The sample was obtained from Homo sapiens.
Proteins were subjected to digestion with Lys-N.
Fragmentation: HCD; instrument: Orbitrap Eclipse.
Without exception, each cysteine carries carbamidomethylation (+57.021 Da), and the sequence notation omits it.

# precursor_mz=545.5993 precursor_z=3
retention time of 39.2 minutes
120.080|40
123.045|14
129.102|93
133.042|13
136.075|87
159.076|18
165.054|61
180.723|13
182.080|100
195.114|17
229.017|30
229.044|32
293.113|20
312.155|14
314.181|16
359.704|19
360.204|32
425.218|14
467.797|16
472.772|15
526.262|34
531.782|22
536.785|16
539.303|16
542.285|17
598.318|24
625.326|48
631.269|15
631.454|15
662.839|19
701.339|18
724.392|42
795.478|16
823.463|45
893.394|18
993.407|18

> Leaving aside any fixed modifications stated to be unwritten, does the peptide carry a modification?
No modifications to list.

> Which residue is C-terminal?
Y, tyrosine.

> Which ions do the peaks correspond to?
182.080: y1 | 314.181: b3 | 526.262: b5 | 625.326: b6 | 724.392: b7 | 823.463: b8 | 598.318: b11 2+ | 662.839: b12 2+ | 293.113: y2-H2O | 893.394: y7-H2O | 312.155: int PDV | 136.075: imm(Y)

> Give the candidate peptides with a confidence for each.
KGQPDVVVKEDEEY
Confidence: secure, 99%

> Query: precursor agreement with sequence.
By calculation the m/z is 545.6018, which means an error of -4.6 ppm.

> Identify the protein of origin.
Acetyl-CoA acetyltransferase, mitochondrial (ACAT1, P24752), residues 243 to 256.

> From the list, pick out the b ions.
b3, b5, b6, b7, b8, b11 and b12.

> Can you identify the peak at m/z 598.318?
The identity of the m/z 598.318 peak is b11 2+: the first 11 residues (KGQPDVVVKED), charge 2+.